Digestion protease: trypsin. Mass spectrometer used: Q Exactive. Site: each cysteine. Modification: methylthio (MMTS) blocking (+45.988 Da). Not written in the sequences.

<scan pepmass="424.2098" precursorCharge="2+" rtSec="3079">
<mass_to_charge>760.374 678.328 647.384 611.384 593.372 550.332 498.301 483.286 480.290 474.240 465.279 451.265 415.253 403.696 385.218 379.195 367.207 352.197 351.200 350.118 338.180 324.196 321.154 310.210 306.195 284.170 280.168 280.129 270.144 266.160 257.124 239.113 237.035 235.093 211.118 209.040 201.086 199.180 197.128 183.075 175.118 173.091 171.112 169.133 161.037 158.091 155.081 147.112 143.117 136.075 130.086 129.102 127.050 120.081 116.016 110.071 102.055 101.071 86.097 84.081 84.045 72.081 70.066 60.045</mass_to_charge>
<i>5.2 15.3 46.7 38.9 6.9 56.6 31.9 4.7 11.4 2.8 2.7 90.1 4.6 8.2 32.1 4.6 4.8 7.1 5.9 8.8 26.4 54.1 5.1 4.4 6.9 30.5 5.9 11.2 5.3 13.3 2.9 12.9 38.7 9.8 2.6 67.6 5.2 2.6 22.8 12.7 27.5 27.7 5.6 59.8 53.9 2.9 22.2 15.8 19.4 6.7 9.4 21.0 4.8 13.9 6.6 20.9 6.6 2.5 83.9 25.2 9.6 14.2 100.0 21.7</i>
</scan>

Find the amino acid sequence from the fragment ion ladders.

Taking the precursor at m/z 424.2098 with its charge of 2+, we get a neutral mass of 846.405 Da.

y ladder, read from the C-terminal end, beginning with water plus a proton (19.018):
y1 147.112: +128.094 = K
y2 284.170: +137.058 = H
y3 385.218: +101.048 = T
y4 498.301: +113.083 = L/I
y5 611.384: +113.083 = L/I
y6 760.374: +148.990 = C(+45.99)
The last y ion falls 87.04 short of MH+, which corresponds to S

b series, read from the N-terminus, starting from a proton (1.007):
b2 237.035: +236.028 = a gap (could be C(+45.99) + S, in either order)
b3 350.118: +113.083 = L/I

So the match is SCLLTHK, and its mass works out to 846.409 Da. The steps do not tell L from I, so the letters chosen there are not shown by the ladders.

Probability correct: 0.99
Matched peaks: 60.05 is a1 | 84.08 is immonium K-NH3 | 86.10 is immonium L/I | 110.07 is immonium H | 129.10 is y1-H2O | 130.09 is y1-NH3 | 147.11 is y1 | 209.04 is a2 | 237.04 is b2 | 266.16 is y2-H2O | 284.17 is y2 | 306.20 is y5++ | 350.12 is b3 | 352.20 is internal LTH | 367.21 is y3-H2O | 385.22 is y3 | 465.28 is internal LLTH | 480.29 is y4-H2O | 498.30 is y4 | 593.37 is y5-H2O | 611.38 is y5 | 760.37 is y6